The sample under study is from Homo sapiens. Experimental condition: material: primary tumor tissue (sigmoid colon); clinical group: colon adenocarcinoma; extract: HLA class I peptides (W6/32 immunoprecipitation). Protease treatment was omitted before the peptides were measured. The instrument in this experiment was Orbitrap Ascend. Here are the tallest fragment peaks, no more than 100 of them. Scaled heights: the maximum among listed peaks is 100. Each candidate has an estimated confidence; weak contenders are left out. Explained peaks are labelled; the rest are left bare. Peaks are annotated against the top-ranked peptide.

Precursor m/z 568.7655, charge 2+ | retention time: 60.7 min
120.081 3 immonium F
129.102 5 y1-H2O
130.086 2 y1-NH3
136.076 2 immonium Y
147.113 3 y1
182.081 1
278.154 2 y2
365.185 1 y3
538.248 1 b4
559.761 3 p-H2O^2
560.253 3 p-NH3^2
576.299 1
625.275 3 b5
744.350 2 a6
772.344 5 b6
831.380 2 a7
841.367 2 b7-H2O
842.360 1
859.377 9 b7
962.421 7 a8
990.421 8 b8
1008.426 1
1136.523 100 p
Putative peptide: RSYMSFSMK
Estimated confidence: confident, 99%
Molecular formula: C49H77N13O14S2
Precursor error: +0.9 ppm
Share of listed intensity explained: 97%
Bonds covered: 5 of 8
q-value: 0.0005
From protein: Protein FAM3D (FAM3D, Q96BQ1)
Protein's organism: Homo sapiens
Measured neutral mass: 1135.516 Da
Order not shown by the fragments: R1-M4